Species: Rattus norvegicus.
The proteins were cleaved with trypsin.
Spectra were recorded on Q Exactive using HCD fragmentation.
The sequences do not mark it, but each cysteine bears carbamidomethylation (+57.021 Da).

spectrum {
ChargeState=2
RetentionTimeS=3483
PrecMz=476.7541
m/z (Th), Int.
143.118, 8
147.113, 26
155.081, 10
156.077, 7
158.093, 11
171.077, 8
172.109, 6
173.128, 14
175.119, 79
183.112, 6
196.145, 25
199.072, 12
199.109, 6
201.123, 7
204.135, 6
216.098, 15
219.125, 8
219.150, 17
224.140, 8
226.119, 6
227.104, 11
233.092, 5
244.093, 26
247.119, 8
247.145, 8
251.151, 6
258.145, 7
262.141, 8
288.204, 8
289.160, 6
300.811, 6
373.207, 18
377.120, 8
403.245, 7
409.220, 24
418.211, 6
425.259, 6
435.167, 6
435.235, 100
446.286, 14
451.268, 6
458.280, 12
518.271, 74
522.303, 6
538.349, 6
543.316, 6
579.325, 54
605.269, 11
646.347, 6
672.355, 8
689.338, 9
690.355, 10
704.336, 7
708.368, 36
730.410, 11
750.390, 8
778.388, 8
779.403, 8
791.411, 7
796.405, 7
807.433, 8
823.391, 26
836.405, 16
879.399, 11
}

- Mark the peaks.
  m/z 175.119: y1 +R
m/z 288.204: y2 +I
m/z 435.235: y3 +M[Oxidation]
m/z 247.145: b2 +FV
m/z 403.245: b3 +R
m/z 518.271: b4 +D
m/z 778.388: b6 +M[Oxidation]I
m/z 158.093: y1-NH3
m/z 418.211: y3-NH3
m/z 689.338: y5-NH3
m/z 219.150: a2
m/z 750.390: a6

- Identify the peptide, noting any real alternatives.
  FVRDM[Oxidation]IR
Certainty: 99%

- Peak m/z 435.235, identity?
  What appears at m/z 435.235 is y3, namely the last 3 residues (MIR), charge 1+.

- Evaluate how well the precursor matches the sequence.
  Theoretical m/z 476.7553; mass error -2.5 ppm.

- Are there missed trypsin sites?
  The sequence shows 1: after R3.